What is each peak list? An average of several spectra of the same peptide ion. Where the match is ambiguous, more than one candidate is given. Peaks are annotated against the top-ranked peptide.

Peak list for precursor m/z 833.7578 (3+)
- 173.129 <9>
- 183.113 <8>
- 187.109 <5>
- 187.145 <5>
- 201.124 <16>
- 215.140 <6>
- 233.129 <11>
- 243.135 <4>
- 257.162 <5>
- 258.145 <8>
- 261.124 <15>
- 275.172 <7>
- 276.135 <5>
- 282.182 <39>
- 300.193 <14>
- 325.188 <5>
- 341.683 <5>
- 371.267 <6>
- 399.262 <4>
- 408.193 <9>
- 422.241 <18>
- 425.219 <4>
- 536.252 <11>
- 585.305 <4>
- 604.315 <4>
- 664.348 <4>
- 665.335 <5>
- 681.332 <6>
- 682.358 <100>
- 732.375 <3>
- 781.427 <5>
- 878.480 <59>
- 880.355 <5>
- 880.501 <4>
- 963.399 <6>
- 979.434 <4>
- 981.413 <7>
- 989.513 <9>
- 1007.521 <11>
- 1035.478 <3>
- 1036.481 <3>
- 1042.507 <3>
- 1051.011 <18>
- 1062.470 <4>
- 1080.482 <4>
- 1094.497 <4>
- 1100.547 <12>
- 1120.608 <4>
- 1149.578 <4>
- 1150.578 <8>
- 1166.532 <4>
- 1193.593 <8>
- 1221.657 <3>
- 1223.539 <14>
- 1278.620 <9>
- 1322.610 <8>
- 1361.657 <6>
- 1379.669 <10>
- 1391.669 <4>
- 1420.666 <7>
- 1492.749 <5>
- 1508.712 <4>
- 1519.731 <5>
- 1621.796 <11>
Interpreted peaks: 173.129 is a2 | 183.113 is b2-H2O | 187.109 is internal SV | 187.145 is internal TL-CO | 201.124 is b2 | 215.140 is internal TL | 233.129 is internal PY-CO | 243.135 is internal LE | 257.162 is y2-H2O | 258.145 is y2-NH3 | 261.124 is internal PY | 275.172 is y2 | 276.135 is internal FQ | 282.182 is b3-H2O | 300.193 is b3 | 341.683 is y5^2+ | 371.267 is a4 | 399.262 is b4 | 408.193 is internal PYF | 422.241 is y3 | 536.252 is internal PYFQ | 585.305 is y4 | 604.315 is internal PVPYF | 665.335 is y5-NH3 | 681.332 is b12-H2O^2+ | 682.358 is y5 | 732.375 is b7-H2O | 781.427 is y6 | 878.480 is y7 | 989.513 is y8-H2O | 1007.521 is y8 | 1042.507 is y17-NH3^2+ | 1051.011 is y17^2+ | 1100.547 is y18^2+ | 1120.608 is y9 | 1149.578 is b10 | 1193.593 is y20^2+ | 1221.657 is y10 | 1278.620 is b11 | 1361.657 is b12-H2O | 1379.669 is b12 | 1492.749 is b13 | 1621.796 is b14
Leading candidate: ISVVGMYRNEETLEPVPYFQK [confident]
Modifications: none
Elemental formula: C114H175N27O34S
Theoretical neutral mass: 2498.2515 Da
Matched intensity: 82%
Cleavages seen: 14 of 20
Protein: Uracil phosphoribosyltransferase (upp, P0A8F0)
Residues: 96-116
Taxon: Escherichia coli

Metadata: Species: Escherichia coli. Tandem mass spectra were obtained by HCD.